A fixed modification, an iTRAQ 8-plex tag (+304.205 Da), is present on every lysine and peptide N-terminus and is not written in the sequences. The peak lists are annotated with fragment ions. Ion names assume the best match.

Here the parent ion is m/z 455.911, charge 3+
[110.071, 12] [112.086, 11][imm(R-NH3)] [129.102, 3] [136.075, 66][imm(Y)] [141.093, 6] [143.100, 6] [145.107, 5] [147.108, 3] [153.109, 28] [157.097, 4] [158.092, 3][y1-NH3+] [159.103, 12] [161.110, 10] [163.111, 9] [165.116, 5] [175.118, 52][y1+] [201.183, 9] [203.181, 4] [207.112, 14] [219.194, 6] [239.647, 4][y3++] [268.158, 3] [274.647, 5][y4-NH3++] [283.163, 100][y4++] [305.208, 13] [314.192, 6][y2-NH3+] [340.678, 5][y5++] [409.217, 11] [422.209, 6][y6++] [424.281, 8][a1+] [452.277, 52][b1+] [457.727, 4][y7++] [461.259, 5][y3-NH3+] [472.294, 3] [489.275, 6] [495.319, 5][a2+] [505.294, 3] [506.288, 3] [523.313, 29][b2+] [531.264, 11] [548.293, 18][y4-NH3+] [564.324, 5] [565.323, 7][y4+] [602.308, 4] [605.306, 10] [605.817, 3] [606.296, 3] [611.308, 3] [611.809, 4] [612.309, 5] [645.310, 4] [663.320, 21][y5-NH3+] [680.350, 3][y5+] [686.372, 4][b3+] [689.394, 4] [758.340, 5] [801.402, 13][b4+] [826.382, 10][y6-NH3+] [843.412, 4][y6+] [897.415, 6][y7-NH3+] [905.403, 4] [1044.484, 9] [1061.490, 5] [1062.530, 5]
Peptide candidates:
1. FAYDSFRR	0.99
Modified residues: only the fixed ones | Elemental formula: C56[13C]7H92N17[15N]O16 | Matched intensity: 63% | Bonds covered: 6 of 7

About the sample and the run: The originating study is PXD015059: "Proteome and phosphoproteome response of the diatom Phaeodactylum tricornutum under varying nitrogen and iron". Organism of origin: Phaeodactylum tricornutum. Enzyme: trypsin. The measurements were made on LTQ Orbitrap Velos.